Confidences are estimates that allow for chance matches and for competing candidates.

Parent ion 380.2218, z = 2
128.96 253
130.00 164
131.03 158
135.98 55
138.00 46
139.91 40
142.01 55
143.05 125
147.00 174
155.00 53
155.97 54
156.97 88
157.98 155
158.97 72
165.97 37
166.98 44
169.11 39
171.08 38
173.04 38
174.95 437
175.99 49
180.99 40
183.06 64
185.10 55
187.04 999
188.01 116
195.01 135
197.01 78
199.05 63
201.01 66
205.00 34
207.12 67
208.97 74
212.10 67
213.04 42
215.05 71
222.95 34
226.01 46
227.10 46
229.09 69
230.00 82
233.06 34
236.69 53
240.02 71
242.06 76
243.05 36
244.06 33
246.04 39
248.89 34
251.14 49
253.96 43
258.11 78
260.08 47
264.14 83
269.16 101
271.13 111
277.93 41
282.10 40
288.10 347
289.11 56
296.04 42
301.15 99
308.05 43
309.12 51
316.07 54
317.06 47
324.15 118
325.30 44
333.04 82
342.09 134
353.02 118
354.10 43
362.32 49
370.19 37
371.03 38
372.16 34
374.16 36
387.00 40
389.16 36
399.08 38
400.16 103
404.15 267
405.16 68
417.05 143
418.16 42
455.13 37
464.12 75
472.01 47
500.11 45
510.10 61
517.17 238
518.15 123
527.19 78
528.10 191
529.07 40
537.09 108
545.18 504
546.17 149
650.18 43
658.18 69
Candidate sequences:
- ADTLALR (long shot)
Observed mass: 758.429 Da
Peaks accounted for:
ion	m/z
y1-H2O	156.97
y1-NH3	157.98
b2-H2O	169.11
y1	174.95
b2	187.04
a3	260.08
y2 or b3	288.10
y3-NH3	342.09

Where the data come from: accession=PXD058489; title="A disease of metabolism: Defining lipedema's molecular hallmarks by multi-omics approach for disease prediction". The sample comes from Homo sapiens. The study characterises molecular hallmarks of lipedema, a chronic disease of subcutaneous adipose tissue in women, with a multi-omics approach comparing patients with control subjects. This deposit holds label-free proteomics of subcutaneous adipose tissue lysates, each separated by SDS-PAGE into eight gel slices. Experimental condition: run type: fraction series; material: subcutaneous adipose tissue; fraction: gel slice 1. The proteins had been digested by trypsin. Analysis was carried out on Orbitrap Fusion Lumos. MS2 resolution: low (0.5 m/z tolerance).